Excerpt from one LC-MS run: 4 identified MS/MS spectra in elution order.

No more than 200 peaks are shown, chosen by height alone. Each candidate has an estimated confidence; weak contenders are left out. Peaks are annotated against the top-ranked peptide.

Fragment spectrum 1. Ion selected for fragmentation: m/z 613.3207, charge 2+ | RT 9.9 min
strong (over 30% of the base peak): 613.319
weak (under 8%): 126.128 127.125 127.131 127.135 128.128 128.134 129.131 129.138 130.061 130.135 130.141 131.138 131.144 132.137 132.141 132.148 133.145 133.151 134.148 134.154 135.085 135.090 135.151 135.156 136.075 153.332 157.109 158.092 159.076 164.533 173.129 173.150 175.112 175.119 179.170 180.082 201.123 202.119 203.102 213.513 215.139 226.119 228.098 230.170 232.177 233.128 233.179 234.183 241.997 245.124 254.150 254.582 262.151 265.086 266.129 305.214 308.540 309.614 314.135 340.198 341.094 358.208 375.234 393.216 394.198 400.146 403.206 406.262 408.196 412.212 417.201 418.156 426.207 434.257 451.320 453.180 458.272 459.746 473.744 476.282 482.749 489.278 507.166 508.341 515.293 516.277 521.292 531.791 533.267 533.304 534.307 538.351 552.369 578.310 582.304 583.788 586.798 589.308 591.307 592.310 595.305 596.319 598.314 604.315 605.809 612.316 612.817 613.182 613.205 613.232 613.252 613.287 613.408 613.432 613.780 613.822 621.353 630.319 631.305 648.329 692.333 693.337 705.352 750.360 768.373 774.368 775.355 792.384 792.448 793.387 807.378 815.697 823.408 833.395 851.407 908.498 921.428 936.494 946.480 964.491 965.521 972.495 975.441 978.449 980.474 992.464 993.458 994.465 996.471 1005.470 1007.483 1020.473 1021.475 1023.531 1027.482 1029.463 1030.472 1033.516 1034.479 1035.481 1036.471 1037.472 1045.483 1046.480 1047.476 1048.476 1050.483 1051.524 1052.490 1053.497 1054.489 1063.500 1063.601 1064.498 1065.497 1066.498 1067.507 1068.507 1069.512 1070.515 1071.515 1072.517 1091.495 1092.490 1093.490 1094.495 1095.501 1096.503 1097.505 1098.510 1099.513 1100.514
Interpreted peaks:
m/z 126.128: tag reporter
m/z 127.125: tag reporter
m/z 127.131: tag reporter
m/z 127.135: tag reporter
m/z 128.128: tag reporter
m/z 128.134: tag reporter
m/z 129.131: tag reporter
m/z 129.138: tag reporter
m/z 130.135: tag reporter
m/z 130.141: tag reporter
m/z 131.138: tag reporter
m/z 131.144: tag reporter
m/z 132.137: tag reporter
m/z 132.141: tag reporter
m/z 132.148: tag reporter
m/z 133.145: tag reporter
m/z 133.151: tag reporter
m/z 134.148: tag reporter
m/z 134.154: tag reporter
m/z 135.151: tag reporter
m/z 135.156: tag reporter
m/z 157.109: y1-H2O
m/z 158.092: y1-NH3
m/z 159.076: internal GT
m/z 173.129: internal LS-CO
m/z 175.119: y1
m/z 201.123: internal LS
m/z 215.139: internal TL
m/z 245.124: y2-NH3
m/z 262.151: y2
m/z 305.214: whole tag
m/z 358.208: y3-NH3
m/z 375.234: y3
m/z 406.262: a1
m/z 434.257: b1
m/z 458.272: y4-H2O
m/z 476.282: y4
m/z 515.293: y5-H2O
m/z 516.277: y5-NH3
m/z 521.292: b2
m/z 533.304: y5
m/z 534.307: y5+i
m/z 578.310: b3
m/z 604.315: precursor-H2O^2
m/z 613.319: precursor^2
m/z 630.319: y6-H2O
m/z 631.305: y6-NH3
m/z 648.329: y6
m/z 693.337: b4
m/z 705.352: y7
m/z 750.360: b5
m/z 774.368: y8-H2O
m/z 775.355: y8-NH3
m/z 792.384: y8
m/z 793.387: y8+i
m/z 823.408: a6
m/z 833.395: b6-H2O
m/z 851.407: b6
m/z 936.494: a7
m/z 946.480: b7-H2O
m/z 964.491: b7
m/z 1023.531: a8
m/z 1033.516: b8-H2O
m/z 1051.524: b8
Call: (tmtpro)-ESGN(deam)GTLSR (confidence 99%)
Modified residues: a TMTpro tag on the N-terminus and deamidation on N4
Measured neutral mass: 1224.627 Da

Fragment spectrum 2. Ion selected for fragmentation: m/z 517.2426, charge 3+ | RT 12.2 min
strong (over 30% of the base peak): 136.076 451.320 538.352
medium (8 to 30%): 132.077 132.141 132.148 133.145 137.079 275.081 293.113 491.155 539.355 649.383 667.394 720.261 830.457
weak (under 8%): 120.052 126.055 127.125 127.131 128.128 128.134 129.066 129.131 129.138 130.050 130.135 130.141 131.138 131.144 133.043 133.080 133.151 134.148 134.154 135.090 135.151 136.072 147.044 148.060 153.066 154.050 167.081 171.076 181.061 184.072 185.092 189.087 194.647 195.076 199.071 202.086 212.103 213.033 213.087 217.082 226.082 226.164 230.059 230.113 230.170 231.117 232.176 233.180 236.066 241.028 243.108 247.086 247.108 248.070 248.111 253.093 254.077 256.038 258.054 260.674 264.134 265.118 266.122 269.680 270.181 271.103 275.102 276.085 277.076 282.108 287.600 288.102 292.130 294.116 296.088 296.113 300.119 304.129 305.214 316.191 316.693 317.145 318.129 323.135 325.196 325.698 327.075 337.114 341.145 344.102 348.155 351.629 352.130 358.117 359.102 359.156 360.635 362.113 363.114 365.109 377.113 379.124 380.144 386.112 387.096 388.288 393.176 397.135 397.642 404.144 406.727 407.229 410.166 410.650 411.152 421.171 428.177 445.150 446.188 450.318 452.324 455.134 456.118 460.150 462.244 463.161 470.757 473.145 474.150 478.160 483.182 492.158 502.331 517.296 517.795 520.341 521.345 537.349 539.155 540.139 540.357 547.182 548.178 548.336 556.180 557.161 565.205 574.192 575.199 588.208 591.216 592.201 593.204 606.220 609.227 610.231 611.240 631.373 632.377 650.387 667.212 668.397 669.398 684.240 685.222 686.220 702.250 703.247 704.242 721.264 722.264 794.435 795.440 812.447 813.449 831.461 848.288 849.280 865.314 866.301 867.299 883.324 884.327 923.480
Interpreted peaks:
m/z 127.125: tag reporter
m/z 127.131: tag reporter
m/z 128.128: tag reporter
m/z 128.134: tag reporter
m/z 129.131: tag reporter
m/z 129.138: tag reporter
m/z 130.135: tag reporter
m/z 130.141: tag reporter
m/z 131.138: tag reporter
m/z 131.144: tag reporter
m/z 132.141: tag reporter
m/z 132.148: tag reporter
m/z 133.043: imm. C(cam)
m/z 133.145: tag reporter
m/z 133.151: tag reporter
m/z 134.148: tag reporter
m/z 134.154: tag reporter
m/z 135.151: tag reporter
m/z 136.076: imm. Y
m/z 137.079: imm. Y+i
m/z 189.087: internal SE-CO
m/z 199.071: internal SE-H2O
m/z 212.103: internal TQ-H2O
m/z 217.082: internal SE
m/z 226.164: y1^2
m/z 230.059: internal C(cam)S-H2O
m/z 230.113: internal TQ
m/z 231.117: internal TQ+i
m/z 247.086: a2
m/z 248.070: internal C(cam)S
m/z 258.054: b2-NH3
m/z 260.674: y2-H2O^2
m/z 264.134: internal QY-CO
m/z 265.118: internal YE-CO
m/z 266.122: internal YE-CO+i
m/z 269.680: y2^2
m/z 270.181: y2^2+i
m/z 275.081: b2
m/z 275.102: internal YE-H2O
m/z 276.085: b2+i
m/z 292.130: internal QY
m/z 293.113: internal YE
m/z 294.116: internal YE+i
m/z 300.119: internal SET-H2O
m/z 305.214: whole tag
m/z 318.129: internal SET
m/z 325.196: y3-H2O^2
m/z 325.698: y3-H2O^2+i
m/z 341.145: internal ETQ-H2O
m/z 344.102: b3-H2O
m/z 359.102: internal C(cam)SE-H2O
m/z 359.156: internal ETQ
m/z 362.113: b3
m/z 363.114: b3+i
m/z 377.113: internal C(cam)SE
m/z 380.144: internal YES
m/z 393.176: internal TQY
m/z 406.727: y4-H2O^2
m/z 407.229: y4-H2O^2+i
m/z 421.171: internal QYE
m/z 446.188: internal SETQ
m/z 451.320: y1
m/z 452.324: y1+i
m/z 463.161: a4
m/z 470.757: y5-H2O^2
m/z 473.145: b4-H2O
m/z 474.150: b4-H2O+i
m/z 478.160: internal C(cam)SET
m/z 491.155: b4
m/z 492.158: b4+i
m/z 520.341: y2-H2O
m/z 521.345: y2-H2O+i
m/z 538.352: y2
m/z 539.355: y2+i
m/z 540.357: y2+2i
m/z 574.192: b5-H2O
m/z 575.199: b5-H2O+i
m/z 592.201: b5
m/z 593.204: b5+i
m/z 649.383: y3-H2O
m/z 650.387: y3-H2O+i
m/z 667.394: y3
m/z 668.397: y3+i
m/z 669.398: y3+2i
m/z 702.250: b6-H2O
m/z 703.247: b6-H2O+i
m/z 720.261: b6
m/z 721.264: b6+i
m/z 722.264: b6+2i
m/z 812.447: y4-H2O
m/z 813.449: y4-H2O+i
m/z 830.457: y4
m/z 831.461: y4+i
m/z 865.314: b7-H2O
m/z 866.301: b7-NH3
m/z 867.299: b7-NH3+i
m/z 883.324: b7
m/z 884.327: b7+i
Call: NC(cam)SETQYESK(tmtpro) (confidence 99%)
Modified residues: carbamidomethylation on C2 and a TMTpro tag on K10
Measured neutral mass: 1548.706 Da

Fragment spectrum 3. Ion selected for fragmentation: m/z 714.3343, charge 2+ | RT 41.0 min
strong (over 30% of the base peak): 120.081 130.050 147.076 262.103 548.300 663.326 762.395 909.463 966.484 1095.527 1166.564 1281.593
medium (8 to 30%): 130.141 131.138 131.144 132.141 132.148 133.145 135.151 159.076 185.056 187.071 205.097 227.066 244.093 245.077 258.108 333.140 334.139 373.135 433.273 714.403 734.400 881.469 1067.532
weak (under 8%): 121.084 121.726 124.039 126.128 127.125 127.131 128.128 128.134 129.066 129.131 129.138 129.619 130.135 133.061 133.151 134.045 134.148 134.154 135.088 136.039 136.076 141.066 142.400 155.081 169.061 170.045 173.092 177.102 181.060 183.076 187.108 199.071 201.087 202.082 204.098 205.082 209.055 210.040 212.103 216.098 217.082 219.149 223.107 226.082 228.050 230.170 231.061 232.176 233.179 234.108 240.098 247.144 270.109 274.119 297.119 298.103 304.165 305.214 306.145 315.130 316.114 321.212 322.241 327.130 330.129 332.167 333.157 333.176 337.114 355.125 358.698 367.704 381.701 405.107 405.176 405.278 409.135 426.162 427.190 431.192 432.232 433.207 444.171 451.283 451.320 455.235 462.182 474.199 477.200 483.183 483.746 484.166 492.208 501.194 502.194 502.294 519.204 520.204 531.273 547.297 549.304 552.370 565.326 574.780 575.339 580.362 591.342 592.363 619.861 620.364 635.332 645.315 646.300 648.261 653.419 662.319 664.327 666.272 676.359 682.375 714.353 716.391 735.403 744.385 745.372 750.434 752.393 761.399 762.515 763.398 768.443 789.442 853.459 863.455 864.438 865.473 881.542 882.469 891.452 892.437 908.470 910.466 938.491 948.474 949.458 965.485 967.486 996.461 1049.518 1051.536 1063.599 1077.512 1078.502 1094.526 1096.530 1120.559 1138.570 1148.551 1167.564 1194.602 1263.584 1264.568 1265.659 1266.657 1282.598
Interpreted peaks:
m/z 120.081: imm. F
m/z 121.084: imm. F+i
m/z 126.128: tag reporter
m/z 127.125: tag reporter
m/z 127.131: tag reporter
m/z 128.128: tag reporter
m/z 128.134: tag reporter
m/z 129.066: y1-H2O
m/z 129.131: tag reporter
m/z 129.138: tag reporter
m/z 130.135: tag reporter
m/z 130.141: tag reporter
m/z 131.138: tag reporter
m/z 131.144: tag reporter
m/z 132.141: tag reporter
m/z 132.148: tag reporter
m/z 133.145: tag reporter
m/z 133.151: tag reporter
m/z 134.148: tag reporter
m/z 134.154: tag reporter
m/z 135.151: tag reporter
m/z 147.076: y1
m/z 159.076: internal GE-CO
m/z 169.061: internal GE-H2O
m/z 173.092: internal EA-CO
m/z 177.102: internal FG-CO
m/z 183.076: internal EA-H2O
m/z 187.071: internal GE
m/z 201.087: internal EA
m/z 205.097: internal FG
m/z 219.149: internal VF-CO
m/z 231.061: internal N(deam)D
m/z 240.098: internal GEA-H2O
m/z 244.093: y2-H2O
m/z 245.077: y2-NH3
m/z 247.144: internal VF
m/z 258.108: internal GEA
m/z 262.103: y2
m/z 304.165: internal VFG
m/z 305.214: whole tag
m/z 315.130: y3-H2O
m/z 316.114: y3-NH3
m/z 330.129: internal N(deam)DV
m/z 333.140: y3
m/z 334.139: internal FGE
m/z 373.135: internal GEAD
m/z 405.176: internal FGEA
m/z 405.278: a1
m/z 433.207: internal VFGE
m/z 433.273: b1
m/z 444.171: y4-H2O
m/z 462.182: y4
m/z 477.200: internal N(deam)DVF
m/z 501.194: y5-H2O
m/z 502.194: y5-H2O+i
m/z 519.204: y5
m/z 531.273: b2-NH3
m/z 548.300: b2
m/z 549.304: b2+i
m/z 635.332: a3
m/z 645.315: b3-H2O
m/z 646.300: b3-NH3
m/z 648.261: y6-H2O
m/z 663.326: b3
m/z 664.327: b3+i
m/z 666.272: y6
m/z 734.400: a4
m/z 735.403: a4+i
m/z 744.385: b4-H2O
m/z 745.372: b4-NH3
m/z 762.395: b4
m/z 763.398: b4+i
m/z 881.469: a5
m/z 882.469: a5+i
m/z 891.452: b5-H2O
m/z 892.437: b5-NH3
m/z 909.463: b5
m/z 910.466: b5+i
m/z 938.491: a6
m/z 948.474: b6-H2O
m/z 949.458: b6-NH3
m/z 966.484: b6
m/z 967.486: b6+i
m/z 1067.532: a7
m/z 1077.512: b7-H2O
m/z 1095.527: b7
m/z 1096.530: b7+i
m/z 1138.570: a8
m/z 1148.551: b8-H2O
m/z 1166.564: b8
m/z 1167.564: b8+i
m/z 1263.584: b9-H2O
m/z 1264.568: b9-NH3
m/z 1281.593: b9
m/z 1282.598: b9+i
Call: (tmtpro)-QN(deam)DVFGEADQ (confidence 99%)
Modified residues: a TMTpro tag on the N-terminus and deamidation on N2
Measured neutral mass: 1426.654 Da

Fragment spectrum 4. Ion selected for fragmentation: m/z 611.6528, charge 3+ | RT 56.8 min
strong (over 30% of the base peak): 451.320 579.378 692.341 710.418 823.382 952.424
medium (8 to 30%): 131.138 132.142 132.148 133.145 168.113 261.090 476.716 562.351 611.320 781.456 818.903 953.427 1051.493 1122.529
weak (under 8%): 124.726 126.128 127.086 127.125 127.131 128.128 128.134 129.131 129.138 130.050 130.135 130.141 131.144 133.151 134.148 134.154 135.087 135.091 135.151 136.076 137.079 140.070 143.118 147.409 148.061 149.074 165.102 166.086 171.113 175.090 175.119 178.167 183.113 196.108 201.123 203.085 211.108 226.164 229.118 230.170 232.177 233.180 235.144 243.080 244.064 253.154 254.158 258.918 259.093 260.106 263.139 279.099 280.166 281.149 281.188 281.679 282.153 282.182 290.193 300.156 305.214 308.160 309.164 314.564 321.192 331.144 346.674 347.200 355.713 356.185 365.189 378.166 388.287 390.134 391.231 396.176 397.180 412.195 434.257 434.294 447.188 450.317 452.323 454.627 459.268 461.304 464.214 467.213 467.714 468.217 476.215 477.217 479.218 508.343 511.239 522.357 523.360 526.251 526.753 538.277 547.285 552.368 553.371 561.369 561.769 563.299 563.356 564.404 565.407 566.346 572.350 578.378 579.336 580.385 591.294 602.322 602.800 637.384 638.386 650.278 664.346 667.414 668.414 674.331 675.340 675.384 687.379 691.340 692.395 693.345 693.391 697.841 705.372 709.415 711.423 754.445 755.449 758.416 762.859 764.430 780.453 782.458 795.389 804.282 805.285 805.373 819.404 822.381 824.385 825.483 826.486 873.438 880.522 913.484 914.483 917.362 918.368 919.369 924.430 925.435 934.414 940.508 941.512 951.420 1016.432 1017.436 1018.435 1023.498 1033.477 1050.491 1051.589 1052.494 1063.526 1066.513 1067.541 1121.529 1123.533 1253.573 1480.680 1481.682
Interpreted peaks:
m/z 126.128: tag reporter
m/z 127.125: tag reporter
m/z 127.131: tag reporter
m/z 128.128: tag reporter
m/z 128.134: tag reporter
m/z 129.131: tag reporter
m/z 129.138: tag reporter
m/z 130.135: tag reporter
m/z 130.141: tag reporter
m/z 131.138: tag reporter
m/z 131.144: tag reporter
m/z 132.142: tag reporter
m/z 132.148: tag reporter
m/z 133.145: tag reporter
m/z 133.151: tag reporter
m/z 134.148: tag reporter
m/z 134.154: tag reporter
m/z 135.151: tag reporter
m/z 143.118: internal VA-CO
m/z 171.113: internal VA
m/z 175.090: internal AM-CO
m/z 201.123: internal EV-CO
m/z 203.085: internal AM
m/z 211.108: internal EV-H2O
m/z 226.164: y1^2
m/z 229.118: internal EV
m/z 243.080: internal EM-H2O
m/z 259.093: internal EE
m/z 260.106: internal MQ
m/z 261.090: internal EM
m/z 281.679: y2-NH3^2
m/z 282.182: y2-NH3^2+i
m/z 290.193: y2^2
m/z 300.156: internal EVA
m/z 305.214: whole tag
m/z 331.144: internal AMQ
m/z 347.200: y3-NH3^2
m/z 355.713: y3^2
m/z 390.134: internal EEM
m/z 391.231: y4^2
m/z 434.257: b1
m/z 434.294: y1-NH3
m/z 451.320: y1
m/z 452.323: y1+i
m/z 561.369: y2-H2O
m/z 562.351: y2-NH3
m/z 563.299: b2
m/z 563.356: y2-NH3+i
m/z 579.378: y2
m/z 580.385: y2+i
m/z 611.320: precursor^3
m/z 664.346: a3
m/z 674.331: b3-H2O
m/z 675.340: b3-H2O+i
m/z 691.340: y9-NH3^2
m/z 692.341: b3
m/z 693.345: b3+i
m/z 693.391: y3-NH3
m/z 710.418: y3
m/z 711.423: y3+i
m/z 764.430: y4-NH3
m/z 781.456: y4
m/z 782.458: y4+i
m/z 795.389: a4
m/z 805.373: b4-H2O
m/z 823.382: b4
m/z 824.385: b4+i
m/z 880.522: y5
m/z 924.430: a5
m/z 925.435: a5+i
m/z 934.414: b5-H2O
m/z 952.424: b5
m/z 953.427: b5+i
m/z 1023.498: a6
m/z 1033.477: b6-H2O
m/z 1051.493: b6
m/z 1052.494: b6+i
m/z 1122.529: b7
m/z 1123.533: b7+i
m/z 1253.573: b8
Call: (tmtpro)-EEEMEVAMQK(tmtpro) as its M+1 isotope (confidence 99%)
Modified residues: a TMTpro tag on the N-terminus and a TMTpro tag on K10
Measured neutral mass: 1831.937 Da (M+1 peak)

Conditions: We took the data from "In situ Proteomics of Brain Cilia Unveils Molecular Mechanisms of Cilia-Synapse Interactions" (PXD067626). Material from Mus musculus was analysed. Sample details: extract: streptavidin-enriched biotinylated proteins; fraction: fraction 1. Protein cleavage by trypsin. Fragmentation mode: HCD.